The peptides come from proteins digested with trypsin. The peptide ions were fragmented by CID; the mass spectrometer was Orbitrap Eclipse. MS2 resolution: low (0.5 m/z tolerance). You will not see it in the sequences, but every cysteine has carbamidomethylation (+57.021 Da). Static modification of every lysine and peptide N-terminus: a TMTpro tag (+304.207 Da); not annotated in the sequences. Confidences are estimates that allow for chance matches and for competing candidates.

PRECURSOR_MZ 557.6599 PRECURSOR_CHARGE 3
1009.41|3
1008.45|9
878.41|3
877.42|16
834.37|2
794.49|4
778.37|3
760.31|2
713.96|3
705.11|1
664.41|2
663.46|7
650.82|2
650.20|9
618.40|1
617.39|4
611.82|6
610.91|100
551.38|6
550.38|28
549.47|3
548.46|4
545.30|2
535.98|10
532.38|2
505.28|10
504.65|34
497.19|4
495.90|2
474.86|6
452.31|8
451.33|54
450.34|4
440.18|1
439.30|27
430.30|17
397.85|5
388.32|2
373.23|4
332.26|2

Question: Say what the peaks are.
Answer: y1 +K = 451.33; y2 +V = 550.38; y3 +L = 663.46; y3^2 = 332.26; y4 +M = 794.49; y4^2 = 397.85; b4 = 778.37; b5 +V = 877.42; b5^2 = 439.30; b6 +M = 1008.45; b6^2 = 504.65; b8^2 +LV = 610.91; b5-H2O^2 = 430.30; y1 13C = 452.31; y2 13C = 551.38; y3 13C = 664.41; b5 13C = 878.41; b6 13C = 1009.41

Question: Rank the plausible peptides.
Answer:
1) QDETVMLVK, 99%

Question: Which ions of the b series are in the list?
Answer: b4, b5, b6 and b8.

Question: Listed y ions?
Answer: y1, y2, y3 and y4.

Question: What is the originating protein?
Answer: Reticulon-4 (RTN4, Q9NQC3), residues 760 to 768.